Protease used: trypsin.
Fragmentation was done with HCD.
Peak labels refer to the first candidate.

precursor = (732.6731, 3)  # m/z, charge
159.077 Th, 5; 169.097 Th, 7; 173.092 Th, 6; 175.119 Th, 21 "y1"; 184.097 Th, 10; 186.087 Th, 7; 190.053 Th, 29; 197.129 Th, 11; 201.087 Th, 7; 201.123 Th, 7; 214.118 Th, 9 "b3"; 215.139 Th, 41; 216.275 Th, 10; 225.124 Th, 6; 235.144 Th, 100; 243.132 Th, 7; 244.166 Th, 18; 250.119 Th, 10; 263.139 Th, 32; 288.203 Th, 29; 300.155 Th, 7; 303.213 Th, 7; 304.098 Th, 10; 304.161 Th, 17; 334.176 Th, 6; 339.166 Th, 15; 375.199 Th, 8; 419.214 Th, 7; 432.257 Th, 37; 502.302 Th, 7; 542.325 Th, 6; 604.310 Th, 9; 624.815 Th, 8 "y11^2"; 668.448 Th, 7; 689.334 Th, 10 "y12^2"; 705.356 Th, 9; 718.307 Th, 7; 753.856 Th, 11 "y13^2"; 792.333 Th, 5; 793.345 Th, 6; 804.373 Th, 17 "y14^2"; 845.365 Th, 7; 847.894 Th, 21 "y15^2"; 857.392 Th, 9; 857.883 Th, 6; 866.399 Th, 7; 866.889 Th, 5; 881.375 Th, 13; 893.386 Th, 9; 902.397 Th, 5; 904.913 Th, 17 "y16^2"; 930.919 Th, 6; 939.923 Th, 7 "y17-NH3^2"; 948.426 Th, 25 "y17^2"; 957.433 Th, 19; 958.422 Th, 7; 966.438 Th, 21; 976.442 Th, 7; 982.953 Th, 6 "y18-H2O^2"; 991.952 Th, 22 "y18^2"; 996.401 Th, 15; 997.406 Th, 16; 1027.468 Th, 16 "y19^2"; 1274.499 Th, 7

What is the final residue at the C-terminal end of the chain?
Residue: arginine (R).

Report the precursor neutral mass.
Taking the proton mass 1.00728 off the m/z and then multiplying by 3 gives 2194.997 Da.

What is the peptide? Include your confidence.
AAASSNSTEEGEEEALTTSRR, 99%

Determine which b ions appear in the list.
b3.

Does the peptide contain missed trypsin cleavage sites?
The number of missed sites is 1: after R20.

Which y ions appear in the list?
y1, y11, y12, y13, y14, y15, y16, y17, y18 and y19.

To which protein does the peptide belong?
Protein FAM114A2 (EmuJ_000393100, A0A068Y0Z8), residues 813 to 833.